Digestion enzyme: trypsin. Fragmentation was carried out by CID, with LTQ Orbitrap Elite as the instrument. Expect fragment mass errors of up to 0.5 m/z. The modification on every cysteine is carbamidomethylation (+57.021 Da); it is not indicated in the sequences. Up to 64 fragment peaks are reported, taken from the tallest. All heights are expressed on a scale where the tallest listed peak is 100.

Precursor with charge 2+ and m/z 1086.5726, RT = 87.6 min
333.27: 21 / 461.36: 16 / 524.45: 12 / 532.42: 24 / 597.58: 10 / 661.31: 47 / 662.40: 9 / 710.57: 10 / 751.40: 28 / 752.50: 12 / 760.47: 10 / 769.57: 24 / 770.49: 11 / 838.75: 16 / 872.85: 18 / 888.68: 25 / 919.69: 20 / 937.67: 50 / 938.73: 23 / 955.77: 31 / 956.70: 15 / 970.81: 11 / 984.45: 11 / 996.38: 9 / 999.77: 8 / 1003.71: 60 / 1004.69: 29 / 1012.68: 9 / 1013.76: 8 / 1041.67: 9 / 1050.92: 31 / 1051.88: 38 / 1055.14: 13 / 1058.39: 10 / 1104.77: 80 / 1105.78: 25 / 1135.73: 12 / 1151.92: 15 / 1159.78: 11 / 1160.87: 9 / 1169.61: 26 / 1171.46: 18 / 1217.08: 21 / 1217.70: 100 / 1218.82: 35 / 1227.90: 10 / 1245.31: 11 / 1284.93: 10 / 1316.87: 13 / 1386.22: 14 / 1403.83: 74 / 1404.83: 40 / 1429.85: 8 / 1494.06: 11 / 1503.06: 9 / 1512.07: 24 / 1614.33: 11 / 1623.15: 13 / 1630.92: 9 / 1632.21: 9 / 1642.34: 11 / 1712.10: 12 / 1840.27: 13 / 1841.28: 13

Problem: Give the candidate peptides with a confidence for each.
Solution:
* ESLVLQVSVLTDQVEAQGEK | 99%

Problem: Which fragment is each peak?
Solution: y3 333.27; y4 461.36; b5-H2O 524.45; y5 532.42; y6 661.31; y6 M+1 662.40; y7 760.47; b7 769.57; b7 M+1 770.49; b8-H2O 838.75; y16^2 872.85; y8 888.68; b9-H2O 937.67; b9 955.77; b9 M+1 956.70; y9 1003.71; y9 M+1 1004.69; y10 1104.77; y10 M+1 1105.78; b11-H2O 1151.92; y11 1217.70; y11 M+1 1218.82; b12 1284.93; y12 1316.87; y13 1403.83; y13 M+1 1404.83; b14-H2O 1494.06; y14 1503.06; b14 1512.07; y15 1630.92; b16 1712.10; b17 1840.27; b17 M+1 1841.28